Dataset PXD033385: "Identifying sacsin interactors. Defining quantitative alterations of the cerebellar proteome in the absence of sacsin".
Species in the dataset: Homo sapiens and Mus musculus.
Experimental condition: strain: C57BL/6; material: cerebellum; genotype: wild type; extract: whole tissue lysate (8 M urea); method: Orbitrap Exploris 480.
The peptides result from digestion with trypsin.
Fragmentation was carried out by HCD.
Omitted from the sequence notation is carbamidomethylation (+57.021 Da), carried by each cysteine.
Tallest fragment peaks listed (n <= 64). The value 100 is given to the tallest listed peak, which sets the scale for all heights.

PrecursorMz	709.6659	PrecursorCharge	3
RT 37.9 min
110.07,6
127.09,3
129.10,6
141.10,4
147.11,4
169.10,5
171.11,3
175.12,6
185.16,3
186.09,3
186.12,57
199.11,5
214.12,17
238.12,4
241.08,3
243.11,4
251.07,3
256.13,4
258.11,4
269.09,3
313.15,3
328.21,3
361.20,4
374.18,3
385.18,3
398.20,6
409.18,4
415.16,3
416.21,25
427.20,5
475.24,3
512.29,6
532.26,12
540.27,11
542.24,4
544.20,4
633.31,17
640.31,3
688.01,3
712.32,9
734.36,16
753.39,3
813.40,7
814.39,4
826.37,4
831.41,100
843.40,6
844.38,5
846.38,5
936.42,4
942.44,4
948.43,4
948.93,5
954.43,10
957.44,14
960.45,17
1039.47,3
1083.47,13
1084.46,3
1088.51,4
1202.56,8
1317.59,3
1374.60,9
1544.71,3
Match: NVPSAGGGIGDGGQEPTTGNWR
Estimated probability: 99%
Mods: none
Formula: C88H135N29O33
Calculated monoisotopic mass: 2125.9777 Da
Mass error: -0.9 ppm
Bond coverage: 16 of 21
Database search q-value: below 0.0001
Species: Mus musculus
Neutral mass: 2125.976 Da
Fragment annotation: 171.11 [int GI], 175.12 [y1], 186.09 [int GQ], 186.12 [a2], 199.11 [int PT], 214.12 [b2], 238.12 [int PSA-H2O], 243.11 [int GGQ], 256.13 [int PSA], 258.11 [int QE], 313.15 [int PSAG], 361.20 [y2], 398.20 [b4], 416.21 [y7++], 427.20 [int PSAGGG], 475.24 [y3], 532.26 [y4], 633.31 [y5], 640.31 [b8], 734.36 [y6], 753.39 [b9], 813.40 [y7-H2O], 814.39 [y7-NH3], 831.41 [y7], 942.44 [y8-H2O], 948.43 [y20-H2O++], 948.93 [y20-NH3++], 957.44 [y20++], 960.45 [y8], 1039.47 [b13], 1088.51 [y9], 1202.56 [y11], 1317.59 [y12], 1374.60 [y13], 1544.71 [y15]